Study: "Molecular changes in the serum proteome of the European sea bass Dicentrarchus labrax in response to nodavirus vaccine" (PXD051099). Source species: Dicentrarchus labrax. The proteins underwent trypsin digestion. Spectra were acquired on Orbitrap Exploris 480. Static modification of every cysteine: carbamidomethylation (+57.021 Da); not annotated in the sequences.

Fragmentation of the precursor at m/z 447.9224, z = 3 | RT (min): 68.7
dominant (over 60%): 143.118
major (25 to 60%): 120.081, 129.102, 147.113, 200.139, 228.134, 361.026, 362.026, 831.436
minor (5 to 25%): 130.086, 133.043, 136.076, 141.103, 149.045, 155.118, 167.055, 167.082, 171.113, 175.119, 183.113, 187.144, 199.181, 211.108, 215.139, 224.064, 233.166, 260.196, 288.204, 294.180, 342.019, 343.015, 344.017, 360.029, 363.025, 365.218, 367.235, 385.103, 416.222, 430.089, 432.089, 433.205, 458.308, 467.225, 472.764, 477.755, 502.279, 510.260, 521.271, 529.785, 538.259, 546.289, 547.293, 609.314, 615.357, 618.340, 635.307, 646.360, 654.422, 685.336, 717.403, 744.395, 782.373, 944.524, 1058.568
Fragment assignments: 120.08 [imm. F], 129.10 [y1-18], 130.09 [y1-17], 143.12 [a2], 147.11 [y1], 171.11 [b2], 183.11 [y3(2+)], 294.18 [y2], 365.22 [y3], 416.22 [y7(2+)], 467.23 [internal-SELH], 472.76 [y8(2+)], 502.28 [y4], 521.27 [y9-17(2+)], 529.79 [y9(2+)], 615.36 [y5], 831.44 [y7], 944.52 [y8], 1058.57 [y9]
Assignment: GLINLSELHAFK
How sure: firm
Close rivals: none found
Chemical formula: C62H100N16O17; Calculated monoisotopic mass: 1340.7452 Da; Mass error: +0.1 ppm; Share of listed intensity explained: 43%; Protein: Globin domain-containing protein (LOC127357144, A0A8P4KH56); Position in protein: 81-92; Organism: Dicentrarchus labrax; Specificity: one end was not made by the enzyme